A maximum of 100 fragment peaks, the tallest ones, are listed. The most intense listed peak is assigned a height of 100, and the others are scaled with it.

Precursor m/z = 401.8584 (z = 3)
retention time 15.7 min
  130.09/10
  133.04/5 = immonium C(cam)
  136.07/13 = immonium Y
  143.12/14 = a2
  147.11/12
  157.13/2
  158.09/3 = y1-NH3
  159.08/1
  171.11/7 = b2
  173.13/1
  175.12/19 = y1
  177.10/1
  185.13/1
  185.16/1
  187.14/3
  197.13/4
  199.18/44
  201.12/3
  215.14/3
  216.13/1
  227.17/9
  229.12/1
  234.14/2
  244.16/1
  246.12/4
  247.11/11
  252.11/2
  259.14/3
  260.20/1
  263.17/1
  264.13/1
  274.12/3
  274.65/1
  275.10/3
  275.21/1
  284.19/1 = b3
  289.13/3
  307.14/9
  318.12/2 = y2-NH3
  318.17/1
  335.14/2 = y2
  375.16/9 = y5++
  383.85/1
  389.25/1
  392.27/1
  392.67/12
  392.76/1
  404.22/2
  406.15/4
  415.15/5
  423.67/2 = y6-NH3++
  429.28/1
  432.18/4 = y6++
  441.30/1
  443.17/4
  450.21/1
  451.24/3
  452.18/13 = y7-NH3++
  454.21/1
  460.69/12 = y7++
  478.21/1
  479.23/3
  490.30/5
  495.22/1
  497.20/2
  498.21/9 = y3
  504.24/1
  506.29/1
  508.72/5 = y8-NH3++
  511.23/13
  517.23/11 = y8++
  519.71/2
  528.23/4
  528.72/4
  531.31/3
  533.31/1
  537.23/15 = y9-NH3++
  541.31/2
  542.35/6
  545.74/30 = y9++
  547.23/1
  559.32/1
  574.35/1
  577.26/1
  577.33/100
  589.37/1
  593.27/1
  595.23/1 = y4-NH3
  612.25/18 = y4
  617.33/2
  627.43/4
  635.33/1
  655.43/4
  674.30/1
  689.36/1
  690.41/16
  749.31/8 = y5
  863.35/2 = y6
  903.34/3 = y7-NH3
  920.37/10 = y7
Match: LGLGNHNYC[Carbamidomethyl]R [99%]
Formula: C50H78N18O15S
Calculated monoisotopic mass: 1202.5615 Da
Matched intensity: 37%
Bonds covered: 9 of 9
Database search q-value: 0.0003
From protein: Tissue-type plasminogen activator (PLAT, P00750)
Taxon: Homo sapiens
Precursor neutral mass: 1202.553 Da
Residues the ladder does not order: none

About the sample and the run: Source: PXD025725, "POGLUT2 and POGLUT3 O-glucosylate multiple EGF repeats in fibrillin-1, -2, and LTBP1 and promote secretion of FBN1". Sample: Homo sapiens. The sample: strain: HEK293T; material: recombinant protein purified from conditioned medium; genotype: wild type; protein: LTBP1. Peptides were produced with trypsin as the protease. How were the spectra acquired? On Q Exactive, using HCD.